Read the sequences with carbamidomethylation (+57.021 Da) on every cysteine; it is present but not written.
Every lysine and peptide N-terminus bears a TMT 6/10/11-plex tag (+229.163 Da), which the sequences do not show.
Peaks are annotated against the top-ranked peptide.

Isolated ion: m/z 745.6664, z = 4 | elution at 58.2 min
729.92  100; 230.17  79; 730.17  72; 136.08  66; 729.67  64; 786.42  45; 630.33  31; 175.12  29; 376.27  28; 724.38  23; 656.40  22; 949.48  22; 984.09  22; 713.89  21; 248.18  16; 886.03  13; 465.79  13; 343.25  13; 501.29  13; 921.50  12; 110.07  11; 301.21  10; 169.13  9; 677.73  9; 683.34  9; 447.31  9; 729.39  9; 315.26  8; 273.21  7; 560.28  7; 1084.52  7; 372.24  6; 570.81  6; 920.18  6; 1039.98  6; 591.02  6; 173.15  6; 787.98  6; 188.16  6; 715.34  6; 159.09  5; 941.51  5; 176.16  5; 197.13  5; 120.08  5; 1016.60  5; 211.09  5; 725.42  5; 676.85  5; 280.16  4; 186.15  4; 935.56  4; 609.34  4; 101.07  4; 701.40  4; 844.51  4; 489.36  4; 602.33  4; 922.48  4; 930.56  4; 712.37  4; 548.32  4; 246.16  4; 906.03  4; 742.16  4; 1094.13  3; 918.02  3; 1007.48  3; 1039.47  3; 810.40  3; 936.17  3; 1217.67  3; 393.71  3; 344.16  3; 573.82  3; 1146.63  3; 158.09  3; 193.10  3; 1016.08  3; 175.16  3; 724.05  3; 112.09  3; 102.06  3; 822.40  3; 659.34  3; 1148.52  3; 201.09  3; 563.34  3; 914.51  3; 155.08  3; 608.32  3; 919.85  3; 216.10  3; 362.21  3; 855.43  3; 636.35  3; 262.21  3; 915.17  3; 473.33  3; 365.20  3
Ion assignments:
y1: 175.12
y8: 930.56
y8²⁺: 465.79
y10: 1146.63
y10²⁺: 573.82
y11: 1217.67
y11²⁺: 609.34
y12²⁺: 787.98
y13²⁺: 844.51
y13³⁺: 563.34
y14²⁺: 918.02
y16²⁺: 1016.08
y16³⁺: 677.73
b1: 301.21
b2: 372.24
b3: 501.29
b4: 630.33
b5: 729.39
b6: 786.42
b7: 949.48
y1-NH3: 158.09
y14-CH4SO²⁺: 886.03
y16-CH4SO²⁺: 984.09
a1: 273.21
a4: 602.33
a5: 701.40
precursor-CH4SO⁴⁺: 729.67
int. PVM(ox): 344.16
immonium E: 102.06
immonium R-NH3: 112.09
immonium Y: 136.08
cleaved tag: 230.17
precursor-CH4SO⁴⁺ isotope: 729.92
precursor-CH4SO⁴⁺ 2nd isotope: 730.17
Matches:
  AAEEVGYPVM(ox)IKASEGGGGKGIR, probability 0.99
Modifications: oxidation on M10
Elemental formula: C122[13C]12H222N31[15N]3O39S
Calculated monoisotopic mass: 2978.6468 Da
Matched intensity: 62%
Bonds covered: 14 of 22
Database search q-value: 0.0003
Observed mass: 2978.636 Da
Residues the ladder does not order: P8-V9, S14-E15, G16-I22

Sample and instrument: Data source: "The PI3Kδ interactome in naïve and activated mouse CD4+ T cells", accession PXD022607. Sample origin: Mus musculus. Conditions of this sample: material: CD4+ T cell blasts; extract: streptavidin affinity purification; mixed: p110δ-AviTag vs control pull-down, unstimulated vs TCR-stimulated. Digestion: trypsin. Setup: Q Exactive Plus, HCD.